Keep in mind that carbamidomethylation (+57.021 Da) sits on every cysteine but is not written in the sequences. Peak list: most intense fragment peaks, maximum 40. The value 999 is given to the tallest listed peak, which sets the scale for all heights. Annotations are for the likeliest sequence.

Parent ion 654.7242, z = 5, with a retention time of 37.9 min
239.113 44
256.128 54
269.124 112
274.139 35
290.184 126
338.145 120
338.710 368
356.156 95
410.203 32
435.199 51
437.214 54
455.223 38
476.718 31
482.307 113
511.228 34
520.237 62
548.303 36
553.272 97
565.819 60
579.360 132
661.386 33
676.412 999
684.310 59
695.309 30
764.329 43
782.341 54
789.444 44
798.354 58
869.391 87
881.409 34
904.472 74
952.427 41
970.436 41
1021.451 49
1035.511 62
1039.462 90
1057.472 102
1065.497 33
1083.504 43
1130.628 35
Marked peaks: y4 = 482.307; y5 +P = 579.360; y5++ = 290.184; y6 +P = 676.412; y6++ = 338.710; y11 = 1130.628; y11++ = 565.819; b2 +TH = 239.113; b5 +TNV = 553.272; b6 +M = 684.310; b7 +N = 798.354; b8 +A = 869.391; b8++ = 435.199; b9 +T = 970.436; b10 +S = 1057.472; b9-H2O = 952.427; b9-H2O++ = 476.718; b10-H2O = 1039.462; b10-H2O++ = 520.237; b16-NH3++ = 782.341; internal TPG = 256.128; internal PGN = 269.124; internal PGNS = 356.156; internal PPAGS = 410.203; internal PGNSV = 455.223
Possible peptides:
1. THTNVMNATSPPAGSNGNSVTTPGNSVPPPLPR | 0.90
Modifications: none
Calculated mass: 3268.5895 Da
Explained intensity: 80%
Species: Homo sapiens
Order not shown by the fragments: T1-H2, T3-V5, P11-T22, P23-V27, P30-R33
Further peaks fit a co-eluting peptide: SSVMDGAIASGVSK, 2+, precursor 654.83. Ions: b3 = 274.139; y6 = 548.303; y7 = 661.386; y9 = 789.444; y10 = 904.472; y11 = 1035.511

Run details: The material is from Homo sapiens. Proteins were proteolysed with trypsin. Precursor fragmentation: HCD.